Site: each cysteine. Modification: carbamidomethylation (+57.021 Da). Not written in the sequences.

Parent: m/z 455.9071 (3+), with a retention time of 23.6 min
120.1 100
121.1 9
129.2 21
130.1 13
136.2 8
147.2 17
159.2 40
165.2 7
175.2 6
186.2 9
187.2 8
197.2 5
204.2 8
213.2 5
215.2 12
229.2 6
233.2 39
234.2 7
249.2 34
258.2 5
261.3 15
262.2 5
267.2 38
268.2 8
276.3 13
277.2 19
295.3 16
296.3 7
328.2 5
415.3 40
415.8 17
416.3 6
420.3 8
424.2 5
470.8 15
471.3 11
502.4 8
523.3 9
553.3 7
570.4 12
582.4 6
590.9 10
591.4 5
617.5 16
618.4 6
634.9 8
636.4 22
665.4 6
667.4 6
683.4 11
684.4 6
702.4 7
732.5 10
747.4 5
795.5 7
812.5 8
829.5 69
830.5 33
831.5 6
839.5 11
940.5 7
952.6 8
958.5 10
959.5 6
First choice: IFFEPDDNKLK
Assignment confidence: near certain
Also possible: none found
Mods: none; Monoisotopic mass: 1364.6976 Da; Intensity explained: 47%; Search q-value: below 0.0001; Organism: Nitrosopumilus maritimus
Interpreted peaks: 120.1 immonium F; 129.2 y1-18; 147.2 y1; 233.2 a2; 261.3 b2; 415.3 y7^2; 470.8 y8-18^2; 502.4 y4; 553.3 y9^2; 617.5 y5; 618.4 y5 M+1; 732.5 y6; 812.5 y7-17; 829.5 y7; 830.5 y7 M+1; 940.5 y8-18; 958.5 y8; 959.5 y8 M+1

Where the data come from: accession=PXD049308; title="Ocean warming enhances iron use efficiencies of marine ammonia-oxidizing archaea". The biological material was derived from Nitrosopumilus maritimus SCM1. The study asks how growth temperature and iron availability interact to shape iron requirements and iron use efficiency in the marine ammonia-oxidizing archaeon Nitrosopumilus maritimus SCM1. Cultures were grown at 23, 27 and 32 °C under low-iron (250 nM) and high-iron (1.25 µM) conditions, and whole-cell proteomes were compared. Sample details: strain: SCM1; material: whole cells; medium: trace metal clean medium with 1 mM ammonia. Proteins were proteolysed with trypsin. Tandem mass spectra were obtained on Orbitrap Fusion. Low-resolution MS/MS; allow 0.5 m/z on fragment masses.